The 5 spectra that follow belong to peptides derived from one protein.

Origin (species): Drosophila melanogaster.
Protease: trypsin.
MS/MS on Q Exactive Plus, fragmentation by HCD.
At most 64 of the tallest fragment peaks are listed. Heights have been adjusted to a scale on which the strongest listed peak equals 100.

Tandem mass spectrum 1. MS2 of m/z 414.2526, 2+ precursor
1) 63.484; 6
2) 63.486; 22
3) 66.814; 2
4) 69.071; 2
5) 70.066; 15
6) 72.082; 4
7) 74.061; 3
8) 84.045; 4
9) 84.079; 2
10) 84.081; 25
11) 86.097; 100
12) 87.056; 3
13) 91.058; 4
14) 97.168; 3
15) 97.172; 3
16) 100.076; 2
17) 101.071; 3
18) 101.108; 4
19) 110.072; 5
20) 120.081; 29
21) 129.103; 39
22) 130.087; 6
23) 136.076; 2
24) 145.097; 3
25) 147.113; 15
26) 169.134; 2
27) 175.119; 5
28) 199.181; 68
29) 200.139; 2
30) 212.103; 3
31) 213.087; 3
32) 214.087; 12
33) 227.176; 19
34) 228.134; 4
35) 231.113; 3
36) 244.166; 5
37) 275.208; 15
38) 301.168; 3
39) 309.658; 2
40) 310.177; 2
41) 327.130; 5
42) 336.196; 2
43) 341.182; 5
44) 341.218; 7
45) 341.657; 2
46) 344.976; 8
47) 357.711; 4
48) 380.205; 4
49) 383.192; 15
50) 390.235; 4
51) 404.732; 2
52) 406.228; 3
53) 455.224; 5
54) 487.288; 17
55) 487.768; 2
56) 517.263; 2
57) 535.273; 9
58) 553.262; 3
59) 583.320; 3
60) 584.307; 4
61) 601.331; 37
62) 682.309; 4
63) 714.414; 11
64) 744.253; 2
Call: IINPDKK [almost certain, 99%]
Fragment assignments:
imm P	70.066
imm K-NH3	84.081
imm L/I	86.097
imm N	87.056
imm K	101.108
y1-H2O	129.103
y1-NH3	130.087
y1	147.113
a2	199.181
int IN-CO	200.139
int NP	212.103
int PD	213.087
b2	227.176
int IN	228.134
y2	275.208
y5++	301.168
int NPD	327.130
int PDK	341.182
b3	341.218
y6++	357.711
y3	390.235
int NPDK	455.224
y4	487.288
y5-H2O	583.320
y5-NH3	584.307
y5	601.331
y6	714.414

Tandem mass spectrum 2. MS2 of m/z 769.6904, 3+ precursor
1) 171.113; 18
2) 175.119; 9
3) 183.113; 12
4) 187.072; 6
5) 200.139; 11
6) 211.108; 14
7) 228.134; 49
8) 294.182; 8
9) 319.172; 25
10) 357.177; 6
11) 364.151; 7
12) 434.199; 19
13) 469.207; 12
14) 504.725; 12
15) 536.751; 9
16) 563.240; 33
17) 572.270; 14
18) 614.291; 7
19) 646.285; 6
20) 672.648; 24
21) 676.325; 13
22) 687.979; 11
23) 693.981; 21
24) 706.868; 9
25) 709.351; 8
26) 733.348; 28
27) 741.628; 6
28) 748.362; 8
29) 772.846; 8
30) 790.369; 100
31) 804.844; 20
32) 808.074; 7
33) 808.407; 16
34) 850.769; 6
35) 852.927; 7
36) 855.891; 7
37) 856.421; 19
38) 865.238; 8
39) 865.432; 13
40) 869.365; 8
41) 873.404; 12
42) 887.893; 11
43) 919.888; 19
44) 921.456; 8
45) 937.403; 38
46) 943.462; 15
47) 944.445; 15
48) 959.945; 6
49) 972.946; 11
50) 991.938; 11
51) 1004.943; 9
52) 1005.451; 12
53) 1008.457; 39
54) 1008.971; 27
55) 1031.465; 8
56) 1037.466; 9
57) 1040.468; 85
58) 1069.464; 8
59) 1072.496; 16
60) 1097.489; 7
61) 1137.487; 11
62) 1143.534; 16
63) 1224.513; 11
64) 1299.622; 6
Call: INPPKEEQFSEAM[Oxidation]GGLEDSGR [almost certain, 99%]
Fragment assignments:
int GL	171.113
y1	175.119
a2	200.139
b2-NH3	211.108
b2	228.134
y3	319.172
int GGLE	357.177
int FSE	364.151
y4	434.199
y9++	469.207
y10++	504.725
y5	563.240
y6	676.325
y19+++	693.981
int PPKEEQ	709.351
y7	733.348
p-CH4SO+++	748.362
y8	790.369
y9-CH4SO	873.404
y9	937.403
y10-CH4SO	944.445
y18-CH4SO++	959.945
y18++	991.938
y19-H2O++	1031.465
y19++	1040.468
y20++	1097.489
y11	1137.487
y12	1224.513
b11	1299.622

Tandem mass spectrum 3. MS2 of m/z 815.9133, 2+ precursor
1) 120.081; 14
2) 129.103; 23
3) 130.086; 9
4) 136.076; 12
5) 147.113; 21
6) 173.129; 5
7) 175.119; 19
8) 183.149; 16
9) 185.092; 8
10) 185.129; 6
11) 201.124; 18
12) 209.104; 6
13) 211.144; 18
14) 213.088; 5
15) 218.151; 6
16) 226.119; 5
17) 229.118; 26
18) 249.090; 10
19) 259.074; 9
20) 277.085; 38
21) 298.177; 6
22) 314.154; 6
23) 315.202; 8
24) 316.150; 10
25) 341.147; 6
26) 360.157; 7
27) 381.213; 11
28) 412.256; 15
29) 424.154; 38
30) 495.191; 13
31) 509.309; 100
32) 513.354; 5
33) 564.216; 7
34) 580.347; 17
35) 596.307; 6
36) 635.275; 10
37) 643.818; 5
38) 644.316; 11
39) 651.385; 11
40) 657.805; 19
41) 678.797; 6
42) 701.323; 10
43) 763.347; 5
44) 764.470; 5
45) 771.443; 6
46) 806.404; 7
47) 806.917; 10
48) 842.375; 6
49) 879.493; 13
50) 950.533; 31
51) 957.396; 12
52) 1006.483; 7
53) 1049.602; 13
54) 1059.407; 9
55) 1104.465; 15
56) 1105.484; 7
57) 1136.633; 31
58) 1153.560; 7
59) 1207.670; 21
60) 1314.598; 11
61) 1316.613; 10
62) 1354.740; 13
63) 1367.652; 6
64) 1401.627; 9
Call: M[Oxidation]EFASVADLAAPPPAK [almost certain, 99%]
Fragment assignments:
imm F	120.081
y1-H2O	129.103
y1-NH3	130.086
y1	147.113
int LA	185.129
y2-NH3	201.124
b2-CH4SO	213.088
y2	218.151
int DL	229.118
a2	249.090
b2-H2O	259.074
b2	277.085
y3-NH3	298.177
y3	315.202
b3-CH4SO	360.157
y4	412.256
b3	424.154
b4	495.191
y5	509.309
b5-H2O	564.216
y6	580.347
y7	651.385
y8	764.470
y9	879.493
y10	950.533
y11	1049.602
y12	1136.633
y13	1207.670
b13	1316.613
y14	1354.740

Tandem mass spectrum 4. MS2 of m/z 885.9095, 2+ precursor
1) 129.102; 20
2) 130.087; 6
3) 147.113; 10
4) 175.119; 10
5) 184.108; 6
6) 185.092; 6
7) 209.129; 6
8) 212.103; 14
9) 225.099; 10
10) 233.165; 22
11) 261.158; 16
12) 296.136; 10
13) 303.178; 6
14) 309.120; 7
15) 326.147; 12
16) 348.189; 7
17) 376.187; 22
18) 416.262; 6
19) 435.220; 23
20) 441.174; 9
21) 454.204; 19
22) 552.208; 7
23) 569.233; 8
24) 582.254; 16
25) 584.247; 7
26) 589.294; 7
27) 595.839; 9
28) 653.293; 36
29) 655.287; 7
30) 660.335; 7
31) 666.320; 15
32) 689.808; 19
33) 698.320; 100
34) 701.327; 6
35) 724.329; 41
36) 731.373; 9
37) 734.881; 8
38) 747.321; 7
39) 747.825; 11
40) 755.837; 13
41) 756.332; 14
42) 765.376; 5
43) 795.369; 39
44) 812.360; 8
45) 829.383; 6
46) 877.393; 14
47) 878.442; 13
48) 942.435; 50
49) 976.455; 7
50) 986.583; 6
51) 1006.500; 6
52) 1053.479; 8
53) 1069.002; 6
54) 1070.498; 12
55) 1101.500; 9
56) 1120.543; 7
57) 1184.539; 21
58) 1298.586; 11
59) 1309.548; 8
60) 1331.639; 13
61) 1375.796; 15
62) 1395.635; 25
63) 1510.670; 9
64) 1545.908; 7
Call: LFDPNNQFAAAM[Oxidation]SSNK [almost certain, 99%]
Fragment assignments:
y1-H2O	129.102
y1-NH3	130.087
y1	147.113
int PN-CO	184.108
int PN	212.103
a2	233.165
b2	261.158
int PNN	326.147
y3	348.189
b3	376.187
y4	435.220
int DPNN	441.174
int PNNQ	454.204
y5	582.254
y6-CH4SO	589.294
y6	653.293
y7-CH4SO	660.335
y13-CH4SO++	666.320
y13-NH3++	689.808
y13++	698.320
b6	701.327
y7	724.329
y8-CH4SO	731.373
y14-NH3++	747.321
y14-NH3++ isotope	747.825
y14++	755.837
y14++ isotope	756.332
y8	795.369
b7-NH3	812.360
b7	829.383
p-NH3++	877.393
y9-CH4SO	878.442
y9	942.435
b8	976.455
y10-CH4SO	1006.500
y10-NH3	1053.479
y10	1070.498
b10-NH3	1101.500
y11-CH4SO	1120.543
y11	1184.539
y12	1298.586
y13-CH4SO	1331.639
y13	1395.635
b14	1510.670

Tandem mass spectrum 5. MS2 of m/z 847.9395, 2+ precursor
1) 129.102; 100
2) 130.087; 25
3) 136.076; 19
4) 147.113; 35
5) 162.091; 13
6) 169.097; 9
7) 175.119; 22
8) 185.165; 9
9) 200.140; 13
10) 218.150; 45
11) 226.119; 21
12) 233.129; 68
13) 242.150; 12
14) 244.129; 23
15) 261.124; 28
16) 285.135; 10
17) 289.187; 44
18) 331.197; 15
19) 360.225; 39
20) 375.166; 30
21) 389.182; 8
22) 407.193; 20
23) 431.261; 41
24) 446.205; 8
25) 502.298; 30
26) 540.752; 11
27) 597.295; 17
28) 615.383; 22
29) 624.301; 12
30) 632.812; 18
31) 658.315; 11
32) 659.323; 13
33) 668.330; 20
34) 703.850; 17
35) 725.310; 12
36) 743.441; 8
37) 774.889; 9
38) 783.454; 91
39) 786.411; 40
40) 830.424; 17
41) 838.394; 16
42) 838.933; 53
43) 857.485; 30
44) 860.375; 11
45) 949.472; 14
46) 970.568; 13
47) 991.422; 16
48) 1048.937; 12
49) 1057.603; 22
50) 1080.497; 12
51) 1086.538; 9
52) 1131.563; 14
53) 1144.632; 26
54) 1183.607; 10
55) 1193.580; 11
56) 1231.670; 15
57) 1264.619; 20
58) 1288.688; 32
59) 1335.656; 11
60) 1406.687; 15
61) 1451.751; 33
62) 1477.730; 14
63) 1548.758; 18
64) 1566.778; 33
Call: KDYGSSSLNQLAAAAAK [almost certain, 99%]
Fragment assignments:
y1-H2O	129.102
y1-NH3	130.087
imm Y	136.076
y1	147.113
y2-H2O	200.140
y2	218.150
b2-H2O	226.119
int QL	242.150
b2	244.129
y3	289.187
y4	360.225
b3-H2O	389.182
b3	407.193
y5	431.261
b4-H2O	446.205
y6	502.298
b10++	540.752
b11++	597.295
y7	615.383
b12-NH3++	624.301
b12++	632.812
b13-H2O++	659.323
b13++	668.330
b14++	703.850
b7	725.310
y8	743.441
b16++	774.889
b8	838.394
p-H2O++	838.933
y9	857.485
y10	970.568
y11	1057.603
b10	1080.497
y12	1144.632
b11	1193.580
y13	1231.670
b12	1264.619
y14	1288.688
b13	1335.656
b14	1406.687
y15	1451.751
b15	1477.730
b16	1548.758
y16	1566.778

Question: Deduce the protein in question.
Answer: MPN domain-containing protein CG4751 (CG4751, Q9VKJ1).

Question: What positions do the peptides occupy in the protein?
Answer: IINPDKK (187-193), INPPKEEQFSEAMGGLEDSGR (554-574), KDYGSSSLNQLAAAAAK (795-811), LFDPNNQFAAAMSSNK (1083-1098), MEFASVADLAAPPPAK (1381-1396).

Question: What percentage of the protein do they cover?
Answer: Together they cover 77 out of 1412 residues (5%).